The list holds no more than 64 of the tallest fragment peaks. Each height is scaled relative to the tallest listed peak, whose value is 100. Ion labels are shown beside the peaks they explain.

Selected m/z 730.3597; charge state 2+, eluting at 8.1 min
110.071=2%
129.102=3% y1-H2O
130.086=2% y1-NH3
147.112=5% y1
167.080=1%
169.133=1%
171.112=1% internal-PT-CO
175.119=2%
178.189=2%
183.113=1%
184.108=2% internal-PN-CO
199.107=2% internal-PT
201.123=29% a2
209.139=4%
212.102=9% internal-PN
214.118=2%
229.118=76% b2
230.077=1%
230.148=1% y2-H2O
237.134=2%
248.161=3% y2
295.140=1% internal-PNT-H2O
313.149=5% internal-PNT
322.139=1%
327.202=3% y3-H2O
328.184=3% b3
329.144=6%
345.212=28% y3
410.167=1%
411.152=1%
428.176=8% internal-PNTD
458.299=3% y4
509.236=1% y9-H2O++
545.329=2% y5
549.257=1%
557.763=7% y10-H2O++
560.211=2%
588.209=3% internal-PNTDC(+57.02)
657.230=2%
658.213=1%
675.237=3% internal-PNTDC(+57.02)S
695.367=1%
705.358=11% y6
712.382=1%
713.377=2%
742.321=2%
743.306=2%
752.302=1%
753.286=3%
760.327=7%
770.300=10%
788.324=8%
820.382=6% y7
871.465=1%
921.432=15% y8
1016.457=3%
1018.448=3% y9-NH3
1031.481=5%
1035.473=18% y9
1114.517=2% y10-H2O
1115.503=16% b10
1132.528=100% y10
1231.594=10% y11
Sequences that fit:
#1 VEVPNTDC(+57.02)SLPTK [firm]
Elemental formula: C61H102N16O23S | Monoisotopic mass: 1458.7024 Da | Bond coverage: 11 of 12 | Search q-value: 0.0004 | Observed mass: 1458.705 Da

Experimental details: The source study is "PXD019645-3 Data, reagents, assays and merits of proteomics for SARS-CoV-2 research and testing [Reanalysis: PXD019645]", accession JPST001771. The protease here was trypsin. Acquisition instrument: Orbitrap Fusion Lumos.